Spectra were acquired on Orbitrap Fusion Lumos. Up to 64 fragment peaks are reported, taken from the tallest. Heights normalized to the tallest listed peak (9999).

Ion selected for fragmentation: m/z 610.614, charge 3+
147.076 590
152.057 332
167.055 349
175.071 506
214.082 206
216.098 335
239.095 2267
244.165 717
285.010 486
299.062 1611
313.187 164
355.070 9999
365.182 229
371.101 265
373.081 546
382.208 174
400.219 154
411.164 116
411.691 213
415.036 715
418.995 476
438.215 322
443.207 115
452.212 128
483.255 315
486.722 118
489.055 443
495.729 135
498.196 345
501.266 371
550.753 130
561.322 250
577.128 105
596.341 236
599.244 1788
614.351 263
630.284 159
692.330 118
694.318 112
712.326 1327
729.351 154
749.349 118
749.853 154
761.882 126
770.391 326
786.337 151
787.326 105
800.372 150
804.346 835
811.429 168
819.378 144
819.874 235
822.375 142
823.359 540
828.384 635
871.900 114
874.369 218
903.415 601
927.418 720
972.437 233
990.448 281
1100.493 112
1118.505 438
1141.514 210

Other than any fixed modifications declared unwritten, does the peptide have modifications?
Yes, it has phosphorylation on S15.

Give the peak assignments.
244.165 = y2 | 411.164 = y3 | 498.196 = y4 | 599.244 = y5 | 712.326 = y6 | 927.418 = y8 | 1141.514 = y10 | 692.330 = y12²⁺ | 749.349 = y13²⁺ | 828.384 = y15²⁺ | 871.900 = y16²⁺ | 175.071 = b2 | 804.346 = b8 | 903.415 = b9 | 452.212 = b9²⁺ | 990.448 = b10 | 495.729 = b10²⁺ | 1118.505 = b11 | 313.187 = y3-H3PO4 | 400.219 = y4-H3PO4 | 501.266 = y5-H3PO4 | 614.351 = y6-H3PO4 | 694.318 = y6-H2O | 822.375 = y7-H2O | 823.359 = y7-NH3 | 411.691 = y7-H2O²⁺ | 819.378 = y15-H2O²⁺ | 819.874 = y15-NH3²⁺ | 214.082 = b3-H2O | 786.337 = b8-H2O | 787.326 = b8-NH3 | 443.207 = b9-H2O²⁺ | 972.437 = b10-H2O | 486.722 = b10-H2O²⁺ | 1100.493 = b11-H2O | 550.753 = b11-H2O²⁺ | 147.076 = a2 | 749.853 = y13²⁺ 13C

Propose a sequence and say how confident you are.
1. SSGTNNKDVSQITSS[Phospho]PK, 98%